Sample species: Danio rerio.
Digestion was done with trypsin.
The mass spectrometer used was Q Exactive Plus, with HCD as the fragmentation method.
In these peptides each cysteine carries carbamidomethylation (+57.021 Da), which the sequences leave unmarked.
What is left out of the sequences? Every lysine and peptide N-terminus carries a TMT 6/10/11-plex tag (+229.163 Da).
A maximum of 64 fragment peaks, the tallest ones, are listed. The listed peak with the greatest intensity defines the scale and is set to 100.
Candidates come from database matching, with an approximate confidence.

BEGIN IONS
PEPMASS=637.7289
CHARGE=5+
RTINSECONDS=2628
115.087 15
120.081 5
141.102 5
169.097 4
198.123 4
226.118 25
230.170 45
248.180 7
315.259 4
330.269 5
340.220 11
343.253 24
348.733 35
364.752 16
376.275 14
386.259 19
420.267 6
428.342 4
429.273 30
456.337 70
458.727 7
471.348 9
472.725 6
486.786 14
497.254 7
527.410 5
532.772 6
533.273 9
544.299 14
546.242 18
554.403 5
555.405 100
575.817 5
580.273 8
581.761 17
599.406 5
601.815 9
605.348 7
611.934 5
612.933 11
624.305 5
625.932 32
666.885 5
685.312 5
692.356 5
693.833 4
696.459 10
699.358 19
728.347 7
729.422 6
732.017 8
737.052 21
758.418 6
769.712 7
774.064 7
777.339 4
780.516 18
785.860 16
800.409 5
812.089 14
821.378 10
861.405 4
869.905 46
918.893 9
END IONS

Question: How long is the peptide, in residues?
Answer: The peptide has 21 residues.

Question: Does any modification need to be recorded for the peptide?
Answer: Reportable modification: yes; phosphorylation on S11 and phosphorylation on S13.

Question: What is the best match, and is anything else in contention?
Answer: IIVPQIKPADS[+79.9663]DS[+79.9663]DDDEPVRK (confidence 99%)

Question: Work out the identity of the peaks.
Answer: 555.405 (b3); 456.337 (b2); 230.170 (tag ion); 625.932 (b7 2+); 429.273 (y5 2+); 226.118 (int PQ); 343.253 (b1); 780.516 (b5); 364.752 (y4 2+); 376.275 (y1); 544.299 (y7 2+); 486.786 (y6 2+); 696.459 (int PQIK); 601.815 (y8 2+); 918.893 (y14-H3PO4 2+); 471.348 (int IK); 420.267 (y5-H2O 2+); 599.406 (int QIK); 527.410 (a3); 685.312 (y9 2+); 141.102 (int PA-CO); 777.339 (y11-H3PO4 2+); 315.259 (a1); 198.123 (int PQ-CO); 693.833 (y10-H3PO4 2+); 428.342 (a2); 169.097 (int PA)

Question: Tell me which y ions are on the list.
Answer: y1, y4, y5, y6, y7, y8 and y9.

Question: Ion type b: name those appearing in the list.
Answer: b1, b2, b3, b5 and b7.

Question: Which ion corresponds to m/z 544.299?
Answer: The peak at m/z 544.299 is the ion y7 2+, which here means the last 7 residues (DDEPVRK), charge 2+.

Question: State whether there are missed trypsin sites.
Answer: It contains 1, located after R20.